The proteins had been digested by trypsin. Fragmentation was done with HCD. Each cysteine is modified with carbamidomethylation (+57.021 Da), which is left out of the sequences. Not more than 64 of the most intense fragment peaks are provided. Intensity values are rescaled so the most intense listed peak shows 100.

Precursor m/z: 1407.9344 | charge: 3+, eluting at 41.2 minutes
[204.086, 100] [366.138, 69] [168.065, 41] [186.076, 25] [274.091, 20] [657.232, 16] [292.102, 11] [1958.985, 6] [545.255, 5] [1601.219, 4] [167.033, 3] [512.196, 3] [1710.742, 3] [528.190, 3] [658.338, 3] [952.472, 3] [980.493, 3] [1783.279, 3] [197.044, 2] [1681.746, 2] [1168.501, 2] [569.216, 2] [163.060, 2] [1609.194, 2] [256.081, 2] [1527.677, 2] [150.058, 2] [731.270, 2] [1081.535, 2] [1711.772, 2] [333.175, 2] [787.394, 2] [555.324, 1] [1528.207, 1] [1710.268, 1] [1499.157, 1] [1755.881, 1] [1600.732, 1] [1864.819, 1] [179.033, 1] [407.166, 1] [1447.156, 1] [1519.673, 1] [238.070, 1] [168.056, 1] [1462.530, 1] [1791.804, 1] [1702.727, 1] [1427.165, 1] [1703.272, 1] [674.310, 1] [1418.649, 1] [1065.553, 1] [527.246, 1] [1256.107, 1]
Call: YLGN(HexNAc6Hex5Fuc1NeuAc1)ATAIFFLPDEGK - good
Elemental formula: C178H277N25O91
Calculated monoisotopic mass: 4220.7816 Da
Matched intensity: 84%
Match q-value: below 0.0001
Labelled peaks: 204.09 oxonium HexNAc; 366.14 oxonium HexHexNAc; 168.07 oxonium HexNAc-2H2O; 186.08 oxonium HexNAc-H2O; 274.09 oxonium NeuAc-H2O; 657.23 oxonium HexHexNAcNeuAc; 292.10 oxonium NeuAc; 1958.99 Y1; 545.26 y5; 512.20 oxonium HexHexNAcFuc; 528.19 oxonium Hex2HexNAc; 658.34 y6; 952.47 y8; 1081.54 b10-NH3; 333.18 y3; 787.39 b8-NH3; 1755.88 Y0; 674.31 b7-NH3; 1065.55 y9; 527.25 y5-H2O